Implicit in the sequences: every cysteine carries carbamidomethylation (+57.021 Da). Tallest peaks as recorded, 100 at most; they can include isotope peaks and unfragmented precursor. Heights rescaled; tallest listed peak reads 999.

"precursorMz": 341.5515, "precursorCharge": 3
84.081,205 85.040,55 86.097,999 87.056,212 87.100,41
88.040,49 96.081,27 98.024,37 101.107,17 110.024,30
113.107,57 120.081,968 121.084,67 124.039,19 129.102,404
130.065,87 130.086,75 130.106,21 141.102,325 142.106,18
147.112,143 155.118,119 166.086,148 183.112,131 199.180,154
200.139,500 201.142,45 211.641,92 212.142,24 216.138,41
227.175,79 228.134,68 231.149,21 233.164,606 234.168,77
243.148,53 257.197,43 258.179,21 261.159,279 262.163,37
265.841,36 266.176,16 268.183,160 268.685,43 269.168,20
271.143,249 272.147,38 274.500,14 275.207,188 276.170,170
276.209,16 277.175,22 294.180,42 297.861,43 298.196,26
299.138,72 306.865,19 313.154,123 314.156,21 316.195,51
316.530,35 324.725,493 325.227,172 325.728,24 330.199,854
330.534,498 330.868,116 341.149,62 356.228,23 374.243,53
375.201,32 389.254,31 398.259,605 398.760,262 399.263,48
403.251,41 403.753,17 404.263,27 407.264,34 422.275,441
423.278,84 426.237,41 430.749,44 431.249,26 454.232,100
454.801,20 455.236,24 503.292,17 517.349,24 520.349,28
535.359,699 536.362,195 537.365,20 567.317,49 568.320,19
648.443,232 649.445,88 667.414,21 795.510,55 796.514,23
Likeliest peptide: NIFLLFKK, 99%
Modifications: none; Theoretical neutral mass: 1021.6324 Da; From protein: Double-stranded RNA-specific adenosine deaminase (ADAR, P55265); Location: 1160-1167; Organism: Homo sapiens; Neutral mass: 1021.633 Da
Peaks accounted for: 147.112 = y1, 275.207 = y2, 422.275 = y3, 211.641 = y3^2, 535.359 = y4, 268.183 = y4^2, 648.443 = y5, 324.725 = y5^2, 795.510 = y6, 398.259 = y6^2, 265.841 = y6^3, 454.801 = y7^2, 228.134 = b2, 375.201 = b3, 129.102 = y1-H2O, 130.086 = y1-NH3, 257.197 = y2-H2O, 258.179 = y2-NH3, 404.263 = y3-H2O, 517.349 = y4-H2O, 87.056 = a1, 200.139 = a2, 199.180 = int. LL-CO, 227.175 = int. LL, 233.164 = int. IF-CO, 261.159 = int. IF, 276.170 = int. FK, 374.243 = int. IFL, 389.254 = int. LFK, 84.081 = Imm-K-NH3, 86.097 = Imm-L/I, 101.107 = Imm-K, 120.081 = Imm-F, 87.100 = Imm-L/I 13C, 121.084 = Imm-F 13C, 130.106 = y1-H2O 13C, 201.142 = a2 13C, 212.142 = y3^2 13C, 234.168 = int. IF-CO 13C, 262.163 = int. IF 13C, 266.176 = y6^3 13C, 268.685 = y4^2 13C, 276.209 = y2 13C, 277.175 = int. FK 13C, 325.227 = y5^2 13C, 325.728 = y5^2 13C2, 398.760 = y6^2 13C, 399.263 = y6^2 13C2, 423.278 = y3 13C, 536.362 = y4 13C, 537.365 = y4 13C2, 649.445 = y5 13C, 796.514 = y6 13C

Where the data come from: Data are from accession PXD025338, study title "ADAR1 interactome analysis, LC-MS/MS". The sample was taken from Homo sapiens. The study examines how the E3 ubiquitin ligase SMURF2 regulates the RNA editing enzyme ADAR1p110 and its protein-protein interactions. Tagged ADAR1p110 or MYC-tagged proteins were immunoprecipitated from transduced HEK-293T cells and the co-purified proteins were identified by LC-MS/MS. Sample details: strain: HEK-293T; material: cells. The proteins had been digested by trypsin. Spectra were recorded on Q Exactive using HCD fragmentation.